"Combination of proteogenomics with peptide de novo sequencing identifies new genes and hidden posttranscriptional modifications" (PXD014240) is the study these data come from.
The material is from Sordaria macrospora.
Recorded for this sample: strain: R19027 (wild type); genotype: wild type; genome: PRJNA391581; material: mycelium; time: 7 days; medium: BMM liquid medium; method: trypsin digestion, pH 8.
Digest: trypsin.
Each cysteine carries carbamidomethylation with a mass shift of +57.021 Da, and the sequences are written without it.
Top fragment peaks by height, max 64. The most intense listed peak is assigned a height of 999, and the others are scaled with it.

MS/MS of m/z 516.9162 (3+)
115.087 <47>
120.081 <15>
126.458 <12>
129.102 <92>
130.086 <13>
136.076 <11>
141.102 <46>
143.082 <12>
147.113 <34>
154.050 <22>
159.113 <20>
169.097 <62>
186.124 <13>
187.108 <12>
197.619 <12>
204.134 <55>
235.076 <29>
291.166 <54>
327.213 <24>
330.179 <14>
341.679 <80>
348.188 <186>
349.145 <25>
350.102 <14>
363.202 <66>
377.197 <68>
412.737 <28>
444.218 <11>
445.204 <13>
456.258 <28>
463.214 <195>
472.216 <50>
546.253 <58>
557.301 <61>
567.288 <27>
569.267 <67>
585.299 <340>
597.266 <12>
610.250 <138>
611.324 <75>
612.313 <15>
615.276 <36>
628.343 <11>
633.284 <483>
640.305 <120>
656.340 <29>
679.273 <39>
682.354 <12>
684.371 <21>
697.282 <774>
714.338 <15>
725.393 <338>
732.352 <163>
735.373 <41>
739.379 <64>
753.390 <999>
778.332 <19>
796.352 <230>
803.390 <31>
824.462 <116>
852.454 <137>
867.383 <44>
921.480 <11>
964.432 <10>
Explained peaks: 129.102 (y(1)-H2O); 130.086 (y(1)-NH3); 141.102 (PA-CO internal); 147.113 (y(1)); 169.097 (PA internal); 186.124 (y(2)-H2O); 187.108 (y(2)-NH3); 204.134 (y(2)); 235.076 (SM(ox) internal); 291.166 (y(3)); 327.213 (b(3)); 330.179 (y(4)-H2O); 341.679 (b(6)++); 348.188 (y(4)); 349.145 (y(7)++); 350.102 (SM(ox)D internal); 377.197 (b(7)++); 445.204 (y(5)-H2O); 456.258 (b(4)); 463.214 (y(5)); 472.216 (GREE internal); 546.253 (y(6)-CH4SO); 557.301 (a(5)); 567.288 (b(5)-H2O); 585.299 (b(5)); 610.250 (y(6)); 633.284 (y(7)-CH4SO); 679.273 (y(7)-H2O); 682.354 (b(6)); 697.282 (y(7)); 725.393 (a(7)); 732.352 (y(8)-CH4SO); 735.373 (b(7)-H2O); 753.390 (b(7)); 778.332 (y(8)-H2O); 796.352 (y(8)); 803.390 (y(9)-CH4SO); 824.462 (a(8)); 852.454 (b(8)); 867.383 (y(9)); 921.480 (b(9)-H2O); 964.432 (y(10))
Candidate peptides:
1. LGREEPAVSM(ox)DGSGK 99%
Modified residues: oxidation on M10 | Elemental formula: C62H105N19O25S | Calculated monoisotopic mass: 1547.7250 Da | Precursor mass error: +1.2 ppm | Explained intensity: 88% | Protein match: Coatomer subunit beta' (SMACR_03013, A0A8S8ZFS9) | Residues: 298-312 | Residues whose order the peaks leave open: L1-R3